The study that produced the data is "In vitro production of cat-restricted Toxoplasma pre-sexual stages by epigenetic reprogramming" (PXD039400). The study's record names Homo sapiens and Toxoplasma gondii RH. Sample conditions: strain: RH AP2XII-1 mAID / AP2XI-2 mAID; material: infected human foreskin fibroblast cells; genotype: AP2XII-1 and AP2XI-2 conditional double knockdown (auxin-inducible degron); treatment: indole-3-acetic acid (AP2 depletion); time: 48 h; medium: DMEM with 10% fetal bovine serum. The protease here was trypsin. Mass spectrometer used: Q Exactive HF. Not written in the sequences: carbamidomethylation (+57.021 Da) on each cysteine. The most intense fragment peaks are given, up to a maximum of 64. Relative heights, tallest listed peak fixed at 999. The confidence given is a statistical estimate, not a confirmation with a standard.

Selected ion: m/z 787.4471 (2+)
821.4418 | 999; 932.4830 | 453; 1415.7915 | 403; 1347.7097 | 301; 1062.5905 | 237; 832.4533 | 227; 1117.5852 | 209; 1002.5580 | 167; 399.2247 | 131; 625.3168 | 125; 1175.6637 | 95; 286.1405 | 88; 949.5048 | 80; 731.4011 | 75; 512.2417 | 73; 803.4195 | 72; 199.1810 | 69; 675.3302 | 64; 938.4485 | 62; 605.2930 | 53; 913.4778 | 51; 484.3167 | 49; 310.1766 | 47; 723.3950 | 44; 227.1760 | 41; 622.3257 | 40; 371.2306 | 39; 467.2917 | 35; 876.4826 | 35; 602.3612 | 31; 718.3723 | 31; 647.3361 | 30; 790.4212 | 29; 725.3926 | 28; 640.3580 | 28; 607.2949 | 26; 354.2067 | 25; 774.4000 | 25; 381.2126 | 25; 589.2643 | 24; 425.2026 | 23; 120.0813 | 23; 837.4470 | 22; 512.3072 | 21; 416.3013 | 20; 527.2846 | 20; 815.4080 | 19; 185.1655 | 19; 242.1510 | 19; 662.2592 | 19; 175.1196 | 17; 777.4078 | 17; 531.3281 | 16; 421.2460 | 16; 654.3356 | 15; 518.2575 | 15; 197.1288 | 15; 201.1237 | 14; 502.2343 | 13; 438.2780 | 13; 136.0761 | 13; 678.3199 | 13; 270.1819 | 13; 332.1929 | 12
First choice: LLGDLLQPVLSDYK
Confidence: 99%
Precursor mass error: +2.1 ppm | Matched intensity: 60% | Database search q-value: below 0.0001 | Source protein: Exportin, putative (BN1205_002330, B9QCZ2) | Organism: Toxoplasma gondii | Observed mass: 1572.880 Da
Fragment annotation:
m/z 136.08: imm(Y)
m/z 197.13: int PV
m/z 199.18: a2
m/z 201.12: int LS
m/z 227.18: b2
m/z 242.15: int LQ
m/z 286.14: int LGD
m/z 310.18: y2
m/z 371.23: a4
m/z 381.21: b4-H2O
m/z 399.22: b4
m/z 425.20: y3
m/z 484.32: a5
m/z 512.24: y4
m/z 512.31: b5
m/z 625.32: y5
m/z 803.42: y7-H2O
m/z 821.44: y7
m/z 932.48: y8-NH3
m/z 949.50: y8
m/z 1062.59: y9
m/z 1175.66: y10
m/z 1347.71: y12
Another precursor seems to contribute: VISPQEFCTAIDAVTEADIKR, 3+, precursor 788.40. Ions: y1 175.12, y3 416.30, y4 531.33, y5 602.36, y6 731.40, y7 832.45, y9 1002.56, y10 1117.59